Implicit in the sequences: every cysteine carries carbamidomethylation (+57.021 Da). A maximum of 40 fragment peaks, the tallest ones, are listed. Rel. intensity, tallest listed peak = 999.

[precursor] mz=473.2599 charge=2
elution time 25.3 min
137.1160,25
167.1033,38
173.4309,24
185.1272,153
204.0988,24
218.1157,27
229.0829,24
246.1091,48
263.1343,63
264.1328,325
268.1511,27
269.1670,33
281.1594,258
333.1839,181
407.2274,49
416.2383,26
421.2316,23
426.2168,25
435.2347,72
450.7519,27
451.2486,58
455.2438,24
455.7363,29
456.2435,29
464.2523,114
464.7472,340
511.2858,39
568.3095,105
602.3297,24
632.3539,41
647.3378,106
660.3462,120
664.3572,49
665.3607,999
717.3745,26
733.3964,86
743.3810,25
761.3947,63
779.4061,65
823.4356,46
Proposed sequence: NR[Label:13C(6)15N(4)]PGPQTR[Label:13C(6)15N(4)]
Probability: 99%
PTMs: a heavy SILAC label on R2 and a heavy SILAC label on R8 | Chemical formula: C25[13C]12H64N8[15N]8O12 | Theoretical neutral mass: 944.5055 Da | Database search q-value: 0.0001 | Observed mass: 944.505 Da | Stretches of unproven order: P5-Q6
Identified fragments:
185.1272 → y1
264.1328 → b2-NH3
281.1594 → b2
333.1839 → y6 2+
416.2383 → y7 2+
435.2347 → b4
464.2523 → precursor-H2O 2+
464.7472 → precursor-NH3 2+
511.2858 → y4
568.3095 → y5
632.3539 → a6
660.3462 → b6
665.3607 → y6
733.3964 → a7
743.3810 → b7-H2O
761.3947 → b7

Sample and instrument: The sample was sourced from Homo sapiens. The sample: strain: HEK293T; material: cells; extract: FLAG pull-down of PP7-tagged RNA. The proteins underwent trypsin digestion. Measured on Orbitrap Fusion (HCD).